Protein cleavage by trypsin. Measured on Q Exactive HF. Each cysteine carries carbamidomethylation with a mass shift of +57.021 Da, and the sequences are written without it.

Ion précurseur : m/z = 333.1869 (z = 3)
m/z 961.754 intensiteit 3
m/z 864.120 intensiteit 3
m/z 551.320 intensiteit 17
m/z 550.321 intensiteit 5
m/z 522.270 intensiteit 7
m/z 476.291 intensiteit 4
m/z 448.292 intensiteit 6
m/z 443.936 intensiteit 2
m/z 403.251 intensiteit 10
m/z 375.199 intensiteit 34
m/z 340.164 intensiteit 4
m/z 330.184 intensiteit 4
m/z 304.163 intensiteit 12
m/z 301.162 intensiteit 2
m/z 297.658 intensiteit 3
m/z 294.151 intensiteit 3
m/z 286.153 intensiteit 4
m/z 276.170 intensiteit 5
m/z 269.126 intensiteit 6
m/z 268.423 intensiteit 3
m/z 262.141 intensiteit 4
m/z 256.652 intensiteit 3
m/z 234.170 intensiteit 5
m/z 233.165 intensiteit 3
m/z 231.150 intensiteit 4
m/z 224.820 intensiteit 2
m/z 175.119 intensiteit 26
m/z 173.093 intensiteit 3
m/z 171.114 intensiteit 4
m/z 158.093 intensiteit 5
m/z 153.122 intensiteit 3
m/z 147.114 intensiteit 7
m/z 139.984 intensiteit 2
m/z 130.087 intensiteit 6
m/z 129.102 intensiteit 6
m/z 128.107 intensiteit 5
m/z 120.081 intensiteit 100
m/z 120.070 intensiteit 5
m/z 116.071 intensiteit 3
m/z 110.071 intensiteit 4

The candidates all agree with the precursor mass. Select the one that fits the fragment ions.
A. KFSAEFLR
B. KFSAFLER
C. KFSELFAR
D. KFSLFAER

D, peptide KFSLFAER. How many b and y ions match? 2 for A, 3 for B, 2 for C and 6 for D.

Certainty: 99%
Ions assigned: 120.081: immonium F; 158.093: y1-NH3+; 175.119: y1+; 276.170: b2+; 286.153: y2-H2O+; 304.163: y2+; 375.199: y3+; 448.292: a4+; 476.291: b4+; 522.270: y4+